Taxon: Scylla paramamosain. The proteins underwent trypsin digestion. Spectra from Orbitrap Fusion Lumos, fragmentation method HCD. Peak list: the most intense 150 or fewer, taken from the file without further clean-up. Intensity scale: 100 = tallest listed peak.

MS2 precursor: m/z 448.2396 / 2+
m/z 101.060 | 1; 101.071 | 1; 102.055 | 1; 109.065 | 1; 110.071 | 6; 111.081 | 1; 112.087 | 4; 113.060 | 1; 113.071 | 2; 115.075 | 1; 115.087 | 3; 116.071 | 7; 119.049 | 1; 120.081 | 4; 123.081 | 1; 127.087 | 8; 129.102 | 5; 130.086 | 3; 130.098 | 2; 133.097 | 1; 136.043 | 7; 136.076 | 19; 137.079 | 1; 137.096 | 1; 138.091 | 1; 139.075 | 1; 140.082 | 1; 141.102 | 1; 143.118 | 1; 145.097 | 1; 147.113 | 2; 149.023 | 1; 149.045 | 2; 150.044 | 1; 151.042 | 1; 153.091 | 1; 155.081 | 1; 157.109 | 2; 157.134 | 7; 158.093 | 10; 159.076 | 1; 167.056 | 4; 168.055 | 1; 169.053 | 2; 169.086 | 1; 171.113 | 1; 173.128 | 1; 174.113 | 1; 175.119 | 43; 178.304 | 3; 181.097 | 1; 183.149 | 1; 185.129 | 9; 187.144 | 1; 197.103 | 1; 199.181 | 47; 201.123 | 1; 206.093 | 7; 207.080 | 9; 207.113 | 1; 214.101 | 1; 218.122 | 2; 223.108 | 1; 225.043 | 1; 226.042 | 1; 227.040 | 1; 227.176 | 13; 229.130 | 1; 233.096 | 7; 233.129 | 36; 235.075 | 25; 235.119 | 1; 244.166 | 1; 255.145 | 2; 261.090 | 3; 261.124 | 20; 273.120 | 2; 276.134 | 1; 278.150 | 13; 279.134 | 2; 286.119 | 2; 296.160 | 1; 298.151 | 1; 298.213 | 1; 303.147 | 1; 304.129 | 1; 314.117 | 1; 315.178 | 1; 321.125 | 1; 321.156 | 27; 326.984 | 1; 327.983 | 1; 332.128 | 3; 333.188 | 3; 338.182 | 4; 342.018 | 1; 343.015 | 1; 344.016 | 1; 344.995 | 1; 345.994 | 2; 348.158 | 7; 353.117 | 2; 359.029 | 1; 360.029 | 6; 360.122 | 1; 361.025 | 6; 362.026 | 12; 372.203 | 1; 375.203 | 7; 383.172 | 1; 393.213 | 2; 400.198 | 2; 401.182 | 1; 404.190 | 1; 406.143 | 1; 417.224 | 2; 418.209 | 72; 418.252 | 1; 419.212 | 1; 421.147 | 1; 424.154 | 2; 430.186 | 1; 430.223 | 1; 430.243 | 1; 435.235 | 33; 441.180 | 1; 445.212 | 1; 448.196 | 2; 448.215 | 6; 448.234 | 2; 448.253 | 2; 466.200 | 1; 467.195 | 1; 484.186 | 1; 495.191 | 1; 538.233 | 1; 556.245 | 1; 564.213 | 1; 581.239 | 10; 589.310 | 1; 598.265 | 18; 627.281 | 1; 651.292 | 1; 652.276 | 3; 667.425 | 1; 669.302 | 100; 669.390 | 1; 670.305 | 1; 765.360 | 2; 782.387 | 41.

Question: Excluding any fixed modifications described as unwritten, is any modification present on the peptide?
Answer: Yes, it bears dioxidation on M4.

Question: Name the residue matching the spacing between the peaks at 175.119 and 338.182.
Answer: Subtraction gives 163.063, which matches the residue mass of tyrosine (Y) (163.063).

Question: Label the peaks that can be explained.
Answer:
* 112.087 = immonium R-NH3
* 136.076 = immonium Y
* 137.079 = immonium Y iso1
* 157.109 = y1-H2O
* 157.134 = int LA-CO
* 158.093 = y1-NH3
* 175.119 = y1
* 185.129 = int LA
* 199.181 = a2
* 207.080 = int AM[Dioxidation]-CO
* 227.176 = b2
* 233.096 = int M[Dioxidation]P-CO
* 233.129 = int PY-CO
* 235.075 = int AM[Dioxidation]
* 261.090 = int M[Dioxidation]P
* 261.124 = int PY
* 298.213 = b3
* 321.156 = y2-NH3
* 332.128 = int AM[Dioxidation]P
* 338.182 = y2
* 348.158 = int LAM[Dioxidation]
* 417.224 = y3-H2O
* 418.209 = y3-NH3
* 419.212 = y3-NH3 iso1
* 424.154 = int M[Dioxidation]PY
* 435.235 = y3
* 445.212 = int LAM[Dioxidation]P
* 495.191 = int AM[Dioxidation]PY
* 581.239 = y4-NH3
* 598.265 = y4
* 652.276 = y5-NH3
* 669.302 = y5
* 670.305 = y5 iso1
* 765.360 = y6-NH3
* 782.387 = y6

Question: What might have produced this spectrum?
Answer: ILAM[Dioxidation]PYR
Posterior probability: 0.90

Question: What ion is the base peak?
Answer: m/z 669.302 is due to y5, that is, the last 5 residues (AMPYR), charge 1+.

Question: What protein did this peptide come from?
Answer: Cryptocyanin (O3P69_003807, A0AAW0UFM7), residues 522 to 528 (other genes whose proteins hold it: 7).

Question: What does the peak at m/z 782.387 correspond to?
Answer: The ion at m/z 782.387 is y6, corresponding to the last 6 residues (LAMPYR), charge 1+.

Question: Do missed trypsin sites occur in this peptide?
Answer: It has none.